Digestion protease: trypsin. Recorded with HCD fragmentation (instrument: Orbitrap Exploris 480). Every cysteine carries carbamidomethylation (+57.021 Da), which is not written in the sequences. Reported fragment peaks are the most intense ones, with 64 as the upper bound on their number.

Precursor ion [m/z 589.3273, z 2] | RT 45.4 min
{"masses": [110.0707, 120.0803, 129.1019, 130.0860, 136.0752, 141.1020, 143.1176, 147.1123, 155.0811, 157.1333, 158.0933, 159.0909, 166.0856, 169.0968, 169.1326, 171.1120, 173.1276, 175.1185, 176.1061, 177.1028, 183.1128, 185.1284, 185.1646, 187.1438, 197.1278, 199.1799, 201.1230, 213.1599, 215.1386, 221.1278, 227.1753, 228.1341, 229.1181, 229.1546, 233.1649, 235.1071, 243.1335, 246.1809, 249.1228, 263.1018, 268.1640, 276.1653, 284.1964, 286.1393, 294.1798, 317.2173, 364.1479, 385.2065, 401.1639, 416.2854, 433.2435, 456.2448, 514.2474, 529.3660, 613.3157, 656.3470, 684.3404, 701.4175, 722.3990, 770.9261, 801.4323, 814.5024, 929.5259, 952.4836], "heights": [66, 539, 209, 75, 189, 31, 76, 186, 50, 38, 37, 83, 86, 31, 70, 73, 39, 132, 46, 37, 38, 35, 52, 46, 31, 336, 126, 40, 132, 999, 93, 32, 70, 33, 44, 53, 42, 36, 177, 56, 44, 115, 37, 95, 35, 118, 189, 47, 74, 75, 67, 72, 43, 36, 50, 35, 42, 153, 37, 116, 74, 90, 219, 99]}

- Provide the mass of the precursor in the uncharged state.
  Result 1176.640 Da; calc: (m/z − 1.00728) × 2.

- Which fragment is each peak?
  147.1123 y1 +K, 246.1809 y2 +V, 317.2173 y3 +A, 416.2854 y4 +V, 529.3660 y5 +I, 701.4175 y7 +GD, 814.5024 y8 +L, 929.5259 y9 +D, 249.1228 b2 +TF, 364.1479 b3 +D, 129.1019 y1-H2O, 130.0860 y1-NH3, 229.1546 y2-NH3, 221.1278 a2, 143.1176 internal LG-CO, 171.1120 internal LG, 185.1646 internal IV-CO, 201.1230 internal DL-CO, 213.1599 internal IV, 229.1181 internal DL, 235.1071 internal FD-CO, 263.1018 internal FD, 284.1964 internal IVA, 286.1393 internal DLG, 385.2065 internal GDIV, 401.1639 internal DLGD, 120.0803 immonium F

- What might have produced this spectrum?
  TFDLGDIVAVK (confident)

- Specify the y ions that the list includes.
  y1, y2, y3, y4, y5, y7, y8 and y9.

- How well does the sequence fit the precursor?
  The theoretical m/z is 589.3268, which gives an error of +0.9 ppm.

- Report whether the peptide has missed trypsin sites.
  No, none.

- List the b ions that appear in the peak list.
  b2 and b3.